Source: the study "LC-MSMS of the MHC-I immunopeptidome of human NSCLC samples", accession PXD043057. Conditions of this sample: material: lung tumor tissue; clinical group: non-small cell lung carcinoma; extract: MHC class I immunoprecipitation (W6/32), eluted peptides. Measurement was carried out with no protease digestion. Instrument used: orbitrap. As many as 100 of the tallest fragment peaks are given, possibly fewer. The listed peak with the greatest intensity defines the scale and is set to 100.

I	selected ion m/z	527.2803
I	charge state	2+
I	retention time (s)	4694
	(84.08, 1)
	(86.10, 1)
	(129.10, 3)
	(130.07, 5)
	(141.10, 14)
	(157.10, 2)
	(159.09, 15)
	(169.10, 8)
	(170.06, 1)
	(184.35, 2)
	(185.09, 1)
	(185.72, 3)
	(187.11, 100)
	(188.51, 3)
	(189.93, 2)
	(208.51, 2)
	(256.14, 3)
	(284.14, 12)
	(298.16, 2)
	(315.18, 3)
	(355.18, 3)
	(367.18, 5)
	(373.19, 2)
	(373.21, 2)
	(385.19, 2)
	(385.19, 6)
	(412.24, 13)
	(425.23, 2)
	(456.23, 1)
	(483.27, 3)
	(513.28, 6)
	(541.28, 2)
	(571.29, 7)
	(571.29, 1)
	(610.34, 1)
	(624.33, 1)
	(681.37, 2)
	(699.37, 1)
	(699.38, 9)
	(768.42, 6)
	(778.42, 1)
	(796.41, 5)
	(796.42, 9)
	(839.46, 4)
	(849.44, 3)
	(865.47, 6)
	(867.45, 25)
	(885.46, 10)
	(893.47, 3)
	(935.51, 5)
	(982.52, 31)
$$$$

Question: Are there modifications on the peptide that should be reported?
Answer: No, there is none to report.

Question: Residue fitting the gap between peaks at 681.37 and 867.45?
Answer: Between the peaks lies a gap of 186.08, matching tryptophan (W), for which the residue mass is 186.08.

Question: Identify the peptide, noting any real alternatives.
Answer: APWKPTWPA [almost certain]

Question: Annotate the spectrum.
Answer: 187.11 = y2, 982.52 = y8, 867.45 = b7, 159.09 = imm W, 141.10 = a2, 412.24 = internal PWK, 284.14 = internal PW, 885.46 = y7, 699.38 = y6, 796.42 = internal PWKPTW, 169.10 = b2, 571.29 = y5, 513.28 = internal WKPT, 367.18 = internal PTW-H2O, 839.46 = a7, 355.18 = b3, 483.27 = b4, 315.18 = internal WK, 256.14 = internal PW-CO, 849.44 = b7-H2O, 385.19 = internal PTW, 373.19 = y3, 681.37 = b6, 425.23 = b7-H2O^2+, 610.34 = internal PWKPT, 84.08 = imm K-NH3, 456.23 = y4-H2O

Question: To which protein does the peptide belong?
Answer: Serine protease 23 (PRSS23, O95084), residues 26 to 34.